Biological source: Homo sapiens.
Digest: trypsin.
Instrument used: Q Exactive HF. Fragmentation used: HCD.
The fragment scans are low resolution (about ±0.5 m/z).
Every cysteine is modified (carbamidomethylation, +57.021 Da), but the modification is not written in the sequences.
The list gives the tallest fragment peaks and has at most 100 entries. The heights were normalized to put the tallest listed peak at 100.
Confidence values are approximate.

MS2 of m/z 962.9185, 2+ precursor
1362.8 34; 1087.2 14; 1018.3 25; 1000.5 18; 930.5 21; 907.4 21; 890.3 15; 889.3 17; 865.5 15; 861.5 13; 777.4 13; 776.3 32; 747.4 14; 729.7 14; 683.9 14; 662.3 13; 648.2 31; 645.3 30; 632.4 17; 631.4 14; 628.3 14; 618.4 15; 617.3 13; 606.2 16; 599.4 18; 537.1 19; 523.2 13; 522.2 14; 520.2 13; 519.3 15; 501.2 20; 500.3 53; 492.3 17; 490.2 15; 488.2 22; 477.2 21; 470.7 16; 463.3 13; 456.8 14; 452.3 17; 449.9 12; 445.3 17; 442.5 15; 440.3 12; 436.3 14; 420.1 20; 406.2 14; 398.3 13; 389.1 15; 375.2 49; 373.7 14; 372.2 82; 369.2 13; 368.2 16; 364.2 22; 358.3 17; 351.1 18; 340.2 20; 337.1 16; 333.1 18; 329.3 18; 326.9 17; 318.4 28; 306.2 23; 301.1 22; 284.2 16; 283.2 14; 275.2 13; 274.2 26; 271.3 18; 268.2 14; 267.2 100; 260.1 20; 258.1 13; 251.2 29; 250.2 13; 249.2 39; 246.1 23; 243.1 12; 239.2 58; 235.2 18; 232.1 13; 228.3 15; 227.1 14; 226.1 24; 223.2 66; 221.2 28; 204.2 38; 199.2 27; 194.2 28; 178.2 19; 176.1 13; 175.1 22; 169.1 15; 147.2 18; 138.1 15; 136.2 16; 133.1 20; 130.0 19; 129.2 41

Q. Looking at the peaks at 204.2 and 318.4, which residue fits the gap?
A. Difference 114.2, in line with asparagine (N) (residue mass 114.0).

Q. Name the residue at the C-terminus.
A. K (lysine).

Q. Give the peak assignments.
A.
- y1, 147.2
- y2, 204.2
- y3, 318.4
- y4, 375.2
- y5, 488.2
- y6, 648.2
- y7, 747.4
- y8, 907.4
- b2, 267.2
- b3, 368.2
- b6, 645.3
- b7, 776.3
- b8, 889.3
- y1-H2O, 129.2
- b2-H2O, 249.2
- b9-H2O, 1000.5
- a2, 239.2
- a3, 340.2
- a6, 617.3
- imm(Y), 136.2
- b7 M+1, 777.4

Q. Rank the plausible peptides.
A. HETGGYMLECVCLGNGK
Probability correct: 99%